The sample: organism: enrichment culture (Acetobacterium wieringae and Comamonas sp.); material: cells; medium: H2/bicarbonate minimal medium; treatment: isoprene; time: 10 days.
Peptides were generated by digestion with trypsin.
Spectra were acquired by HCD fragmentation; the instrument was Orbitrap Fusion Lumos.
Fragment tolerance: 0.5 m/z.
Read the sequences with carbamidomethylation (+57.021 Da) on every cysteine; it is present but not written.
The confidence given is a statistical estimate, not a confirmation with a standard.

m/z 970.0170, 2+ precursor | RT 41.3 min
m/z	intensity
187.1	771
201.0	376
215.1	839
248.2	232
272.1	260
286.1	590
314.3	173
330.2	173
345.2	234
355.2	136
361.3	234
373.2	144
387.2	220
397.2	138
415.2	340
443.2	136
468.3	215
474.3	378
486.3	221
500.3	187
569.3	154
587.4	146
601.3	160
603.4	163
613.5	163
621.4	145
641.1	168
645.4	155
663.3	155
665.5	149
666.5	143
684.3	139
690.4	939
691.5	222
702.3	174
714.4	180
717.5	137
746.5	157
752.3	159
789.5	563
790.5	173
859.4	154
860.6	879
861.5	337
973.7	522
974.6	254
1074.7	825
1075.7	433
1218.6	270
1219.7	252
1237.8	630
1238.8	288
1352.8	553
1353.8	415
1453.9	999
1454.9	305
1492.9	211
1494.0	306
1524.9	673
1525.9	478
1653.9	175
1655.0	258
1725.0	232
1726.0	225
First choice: TLAEATDYTLAVSEIITK - confident
Modified residues: none | Mass error: -0.2 ppm | Intensity explained: 75% | Backbone bonds with an ion: 15 of 17 | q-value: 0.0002
Explained peaks:
248.2 → y2
361.3 → y3
474.3 → y4
603.4 → y5
690.4 → y6
789.5 → y7
860.6 → y8
973.7 → y9
1074.7 → y10
1237.8 → y11
1352.8 → y12
1453.9 → y13
1524.9 → y14
1653.9 → y15
1725.0 → y16
215.1 → b2
286.1 → b3
415.2 → b4
486.3 → b5
587.4 → b6
702.3 → b7
397.2 → b4-H2O
468.3 → b5-H2O
569.3 → b6-H2O
684.3 → b7-H2O
187.1 → a2
387.2 → a4
691.5 → y6 M+1
790.5 → y7 M+1
861.5 → y8 M+1
974.6 → y9 M+1
1075.7 → y10 M+1
1238.8 → y11 M+1
1353.8 → y12 M+1
1454.9 → y13 M+1
1525.9 → y14 M+1
1726.0 → y16 M+1